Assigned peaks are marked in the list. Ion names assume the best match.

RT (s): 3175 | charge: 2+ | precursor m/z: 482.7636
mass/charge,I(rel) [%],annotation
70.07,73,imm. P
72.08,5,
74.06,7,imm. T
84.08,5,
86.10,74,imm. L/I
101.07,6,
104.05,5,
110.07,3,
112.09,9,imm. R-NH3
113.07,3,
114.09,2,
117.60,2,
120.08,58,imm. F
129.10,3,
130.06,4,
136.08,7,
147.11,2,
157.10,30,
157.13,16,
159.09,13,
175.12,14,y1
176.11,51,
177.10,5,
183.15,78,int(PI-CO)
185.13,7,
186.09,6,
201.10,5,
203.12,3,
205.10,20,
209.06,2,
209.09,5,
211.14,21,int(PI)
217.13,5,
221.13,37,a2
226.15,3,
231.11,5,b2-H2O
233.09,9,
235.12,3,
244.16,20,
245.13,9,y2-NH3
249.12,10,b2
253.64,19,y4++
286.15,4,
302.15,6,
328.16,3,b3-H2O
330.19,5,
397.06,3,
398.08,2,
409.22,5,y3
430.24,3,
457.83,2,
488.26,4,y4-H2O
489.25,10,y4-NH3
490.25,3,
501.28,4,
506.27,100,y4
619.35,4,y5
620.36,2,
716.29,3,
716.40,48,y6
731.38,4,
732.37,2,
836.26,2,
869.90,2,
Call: FTPIPFSR [99%]
Mods: none | Chemical formula: C47H69N11O11 | Explained intensity: 66% | Bond coverage: 5 of 7 | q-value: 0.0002 | Protein: Pyrophosphate--fructose 6-phosphate 1-phosphotransferase (pfp, A0A0K2GGX4) | Position in protein: 344-351 | Observed mass: 963.513 Da | Stretches of unproven order: F1-T2, F6-S7

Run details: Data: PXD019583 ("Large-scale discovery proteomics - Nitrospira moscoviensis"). Material from Nitrospira moscoviensis was analysed. Sample details: run type: fraction series; strain: M-1; genome: NZ_CP011801.1; material: cells; medium: NOB mineral salts medium with nitrite; setting: membrane bioreactor, steady state; extract: soluble protein fraction, high pH reversed-phase fractionated; fraction: high pH fraction 7. Protease: trypsin. Which instrument? Q Exactive.